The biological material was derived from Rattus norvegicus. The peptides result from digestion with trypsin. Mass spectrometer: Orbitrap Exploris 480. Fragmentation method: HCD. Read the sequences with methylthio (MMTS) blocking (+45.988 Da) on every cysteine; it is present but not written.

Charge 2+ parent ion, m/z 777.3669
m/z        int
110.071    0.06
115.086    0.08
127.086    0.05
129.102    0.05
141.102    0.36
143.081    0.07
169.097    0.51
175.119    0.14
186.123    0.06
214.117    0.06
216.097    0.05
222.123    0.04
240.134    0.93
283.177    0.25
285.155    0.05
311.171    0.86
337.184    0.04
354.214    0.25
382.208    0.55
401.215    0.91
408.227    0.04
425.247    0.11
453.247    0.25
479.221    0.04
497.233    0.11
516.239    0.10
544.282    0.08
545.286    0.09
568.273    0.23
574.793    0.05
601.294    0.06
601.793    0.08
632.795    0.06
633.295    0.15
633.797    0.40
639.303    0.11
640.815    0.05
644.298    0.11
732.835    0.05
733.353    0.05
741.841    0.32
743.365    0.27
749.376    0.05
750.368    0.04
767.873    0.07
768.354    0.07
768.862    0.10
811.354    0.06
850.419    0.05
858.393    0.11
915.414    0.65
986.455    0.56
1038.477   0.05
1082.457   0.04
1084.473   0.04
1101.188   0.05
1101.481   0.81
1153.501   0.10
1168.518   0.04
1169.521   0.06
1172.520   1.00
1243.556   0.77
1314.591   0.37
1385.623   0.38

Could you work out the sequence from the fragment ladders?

With m/z 777.3669 and charge 2+, the precursor has a neutral mass of 1552.719 Da.

y series (read from the C-terminus; start 19.018, water plus a proton):
y1 175.119: +156.101 = R
y3 401.215: +226.096 = possibly E + P
y4 516.239: +115.024 = D
y5 644.298: +128.059 = Q
y6 743.365: +99.067 = V
y7 858.393: +115.028 = D
y8 915.414: +57.021 = G
y9 986.455: +71.041 = A
y10 1101.481: +115.026 = D
y11 1172.520: +71.039 = A
y12 1243.556: +71.036 = A
y13 1314.591: +71.035 = A
y14 1385.623: +71.032 = A
End of the y ladder to MH+: 168.10 = possibly A + P

Beginning at a proton (1.007), read the b ions from the N-terminus:
b2 169.097: +168.090 = possibly A + P
b3 240.134: +71.037 = A
b4 311.171: +71.037 = A
b5 382.208: +71.037 = A
b6 453.247: +71.039 = A
b7 568.273: +115.026 = D
b8 639.303: +71.030 = A
b10 811.354: +172.051 = possibly D + G
b12 1038.477: +227.123 = possibly A + R, or L/I + N, or Q + V
b13 1153.501: +115.024 = D
Delta mass, final b ion to full peptide (MH+ minus water): 382.21 = a gap of unknown composition

Partial sequence: {168.090}AAAADAGDVQD{226.096}R.

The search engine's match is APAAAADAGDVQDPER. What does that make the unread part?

168.090 = AP (calculated 168.090)
226.096 = PE (calculated 226.095)
Its calculated mass is 1552.712 Da, and the precursor gives 1552.719.

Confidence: 99%
Matched peaks: 1172.520 -> y11, 240.134 -> b3, 401.215 -> y3, 311.171 -> b4, 1101.481 -> y10, 1243.556 -> y12, 915.414 -> y8, 986.455 -> y9, 382.208 -> b5, 169.097 -> b2, 1385.623 -> y14, 1314.591 -> y13, 141.102 -> a2, 741.841 -> y15^2+, 743.365 -> y6, 283.177 -> a4, 354.214 -> a5, 453.247 -> b6, 568.273 -> b7, 175.119 -> y1, 497.233 -> int(PAAAAD), 639.303 -> b8, 644.298 -> y5, 858.393 -> y7, 768.862 -> precursor-18^2+ isotope, 516.239 -> y4, 1153.501 -> b13, 115.086 -> int(AA-28), 768.354 -> precursor-18^2+, 143.081 -> int(AA), 811.354 -> b10, 214.117 -> int(AAA), 285.155 -> int(AAAA), 1038.477 -> b12, 732.835 -> y15-18^2+, 222.123 -> b3-18